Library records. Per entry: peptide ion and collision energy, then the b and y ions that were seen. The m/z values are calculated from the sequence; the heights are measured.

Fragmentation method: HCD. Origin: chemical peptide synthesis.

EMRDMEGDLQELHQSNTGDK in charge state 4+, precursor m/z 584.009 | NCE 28
-----
147.113; 13 (y1)
261.090; 3 (b2)
319.161; 4 (y3)
420.209; 3 (y4)
443.704; 20 (y8^2)
457.228; 11 (y12^3)
500.246; 13 (y9^2)
532.218; 10 (b4)
564.768; 32 (y10^2)
628.797; 54 (y11^2)
663.259; 15 (b5)
685.339; 61 (y12^2)
691.648; 4 (y18^3)
742.852; 29 (y13^2)
749.342; 17 (y7)
771.363; 100 (y14^2)
792.302; 10 (b6)
835.884; 12 (y15^2)
886.401; 22 (y8)
964.350; 26 (b8)
999.485; 5 (y9)
1128.528; 4 (y10)
-----

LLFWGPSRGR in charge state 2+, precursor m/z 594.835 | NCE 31
-----
175.119; 43 (y1)
227.175; 87 (b2)
232.140; 20 (y2)
374.244; 38 (b3)
408.217; 39 (y7^2)
481.751; 100 (y8^2)
538.293; 46 (y9^2)
560.323; 9 (b4)
572.326; 21 (y5)
617.345; 34 (b5)
629.348; 54 (y6)
815.427; 35 (y7)
962.495; 19 (y8)
-----

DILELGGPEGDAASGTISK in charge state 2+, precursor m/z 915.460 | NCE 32
-----
147.113; 5 (y1)
229.118; 85 (b2)
234.145; 19 (y2)
342.202; 66 (b3)
347.229; 9 (y3)
448.277; 6 (y4)
471.245; 65 (b4)
505.298; 16 (y5)
566.778; 17 (y12^2)
584.329; 5 (b5)
592.330; 35 (y6)
595.288; 7 (y13^2)
623.799; 3 (y14^2)
641.350; 4 (b6)
663.367; 19 (y7)
680.341; 8 (y15^2)
698.372; 3 (b7)
734.404; 26 (y8)
744.862; 1 (y16^2)
801.404; 1 (y17^2)
849.431; 9 (y9)
906.453; 33 (y10)
1035.495; 6 (y11)
1096.516; 3 (b11)
1132.548; 50 (y12)
1189.570; 48 (y13)
1246.591; 100 (y14)
1359.675; 33 (y15)
1488.718; 9 (y16)
1601.802; 2 (y17)
-----

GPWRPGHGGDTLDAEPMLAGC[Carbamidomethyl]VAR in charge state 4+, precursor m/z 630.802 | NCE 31
-----
155.081; 10 (b2)
175.119; 17 (y1)
246.156; 5 (y2)
253.131; 1 (y4^2)
345.224; 6 (y3)
449.546; 2 (b13^3)
487.749; 31 (y9^2)
497.262; 14 (b4)
505.255; 10 (y4)
509.236; 6 (b10^2)
559.760; 9 (b11^2)
562.277; 75 (y5)
616.302; 17 (b12^2)
633.314; 90 (y6)
673.815; 63 (b13^2)
675.316; 8 (y20^3)
701.844; 2 (y13^2)
709.334; 52 (b14^2)
727.349; 7 (y21^3)
746.398; 58 (y7)
752.368; 3 (y14^2)
773.855; 100 (b15^2)
788.395; 11 (b7)
822.382; 18 (b16^2)
877.438; 17 (y8)
887.902; 16 (b17^2)
974.491; 24 (y9)
-----

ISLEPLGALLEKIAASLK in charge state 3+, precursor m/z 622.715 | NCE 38
-----
147.113; 52 (y1)
201.123; 92 (b2)
260.197; 26 (y2)
347.229; 16 (y3)
418.266; 13 (y4)
489.303; 28 (y5)
602.387; 25 (y6)
607.379; 34 (y12^2)
663.921; 24 (y13^2)
712.448; 100 (y14^2)
730.482; 29 (y7)
776.969; 13 (y15^2)
859.525; 38 (y8)
860.516; 12 (b17^2)
972.609; 49 (y9)
1085.693; 36 (y10)
1213.751; 52 (y12)
1423.888; 22 (y14)
-----